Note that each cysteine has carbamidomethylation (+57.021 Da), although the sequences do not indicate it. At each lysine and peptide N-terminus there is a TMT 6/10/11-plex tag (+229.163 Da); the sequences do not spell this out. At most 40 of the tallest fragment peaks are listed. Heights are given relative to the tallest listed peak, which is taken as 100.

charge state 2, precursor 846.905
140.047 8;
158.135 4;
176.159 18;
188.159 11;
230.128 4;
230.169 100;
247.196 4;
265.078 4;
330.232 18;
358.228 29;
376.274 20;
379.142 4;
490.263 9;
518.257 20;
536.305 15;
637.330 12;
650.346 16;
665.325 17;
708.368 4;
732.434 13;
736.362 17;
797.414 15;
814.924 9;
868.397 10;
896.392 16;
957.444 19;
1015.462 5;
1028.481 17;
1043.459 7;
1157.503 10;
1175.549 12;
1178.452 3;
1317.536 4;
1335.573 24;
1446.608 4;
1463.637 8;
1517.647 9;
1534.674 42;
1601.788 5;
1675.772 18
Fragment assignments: 230.169 cleaved tag, 330.232 a1, 358.228 b1, 376.274 y1, 379.142 int. CFA, 490.263 a2, 518.257 b2, 536.305 y2, 637.330 a3, 650.346 y3, 665.325 b3, 708.368 a4, 736.362 b4, 797.414 y4, 868.397 a5, 896.392 b5, 957.444 y5, 1015.462 a6, 1028.481 y6, 1043.459 b6, 1157.503 b7, 1175.549 y7, 1317.536 b8, 1335.573 y8
Possible peptides:
1. QCFACFNCK: 99%
Elemental formula: C67[13C]8H115N17[15N]2O19S3
Theoretical neutral mass: 1691.7988 Da
Matched intensity: 72%
Cleavages seen: 8 of 8
Protein's organism: Nematostella vectensis

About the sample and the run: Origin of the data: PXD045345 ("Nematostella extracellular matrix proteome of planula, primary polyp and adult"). Sample from Nematostella vectensis. The proteins underwent trypsin digestion. Spectrometer: Q Exactive.